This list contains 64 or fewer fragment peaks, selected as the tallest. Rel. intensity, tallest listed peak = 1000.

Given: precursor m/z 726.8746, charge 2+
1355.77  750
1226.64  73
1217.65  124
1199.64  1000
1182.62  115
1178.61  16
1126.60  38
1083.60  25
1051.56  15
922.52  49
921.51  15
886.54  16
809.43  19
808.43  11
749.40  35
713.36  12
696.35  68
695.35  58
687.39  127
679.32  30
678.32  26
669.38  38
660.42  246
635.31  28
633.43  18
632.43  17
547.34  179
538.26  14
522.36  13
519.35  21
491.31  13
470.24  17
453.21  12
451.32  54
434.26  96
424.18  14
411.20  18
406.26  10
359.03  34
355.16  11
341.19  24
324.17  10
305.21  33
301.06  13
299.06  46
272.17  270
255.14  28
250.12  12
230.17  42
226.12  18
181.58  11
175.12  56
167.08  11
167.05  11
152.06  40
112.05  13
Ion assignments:
175.12: y1+
272.17: y2+
434.26: b1+
547.34: b2+
660.42: b3+
255.14: y2-NH3+
341.19: y3-H3PO4+
470.24: y4-H3PO4+
695.35: y6-H3PO4+
808.43: y7-H3PO4+
921.51: y8-H3PO4+
1083.60: b7-H3PO4+
406.26: a1+
519.35: a2+
632.43: a3+
355.16: int. PQE
305.21: tag ion
Sequence: (tmtpro)-ELIPQES(ph)PR
Match confidence: 99%
Other candidates: none found
Precursor error: +0.0 ppm
Cleavages seen: 5 of 8
Taxon: Mus musculus
Observed mass: 1451.735 Da

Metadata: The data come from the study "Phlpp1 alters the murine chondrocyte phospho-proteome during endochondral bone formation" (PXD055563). The sample was taken from Mus musculus. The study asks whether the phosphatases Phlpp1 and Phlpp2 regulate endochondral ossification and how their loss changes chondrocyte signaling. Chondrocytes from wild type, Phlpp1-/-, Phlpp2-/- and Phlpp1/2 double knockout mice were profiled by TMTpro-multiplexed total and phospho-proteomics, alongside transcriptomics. Conditions of this sample: material: chondrocytes; extract: phosphopeptide enriched (Fe-NTA); fraction: 01. The digest was prepared with trypsin. Instrument: Orbitrap Fusion Lumos.